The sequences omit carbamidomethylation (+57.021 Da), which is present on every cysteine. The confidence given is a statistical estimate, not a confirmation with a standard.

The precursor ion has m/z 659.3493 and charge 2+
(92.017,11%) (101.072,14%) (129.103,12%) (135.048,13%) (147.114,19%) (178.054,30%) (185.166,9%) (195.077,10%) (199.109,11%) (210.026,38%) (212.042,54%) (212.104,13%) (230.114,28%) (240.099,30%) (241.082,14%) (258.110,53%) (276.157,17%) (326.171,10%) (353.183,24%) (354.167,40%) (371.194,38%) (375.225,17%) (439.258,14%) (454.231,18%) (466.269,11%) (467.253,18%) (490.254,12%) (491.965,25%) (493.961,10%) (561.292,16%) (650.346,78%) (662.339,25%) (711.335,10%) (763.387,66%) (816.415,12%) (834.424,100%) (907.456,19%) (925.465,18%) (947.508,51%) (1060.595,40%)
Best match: QELLATTADVEK [high, 99%]
Intensity explained: 72%
Bond coverage: 10 of 11
Measured neutral mass: 1316.684 Da
Residues whose order the peaks leave open: Q1-E2
Annotated peaks: 101.072: a1, 129.103: y1-18, 147.114: y1, 230.114: a2, 240.099: b2-18, 241.082: b2-17, 258.110: b2, 276.157: y2, 353.183: b3-18, 354.167: b3-17, 371.194: b3, 375.225: y3, 466.269: b4-18, 467.253: b4-17, 490.254: y4, 561.292: y5, 650.346: precursor-18(2+), 662.339: y6, 763.387: y7, 816.415: y8-18, 834.424: y8, 925.465: b9-18, 947.508: y9, 1060.595: y10

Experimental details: Proteins were cut into peptides with trypsin. The instrument in this experiment was Q Exactive.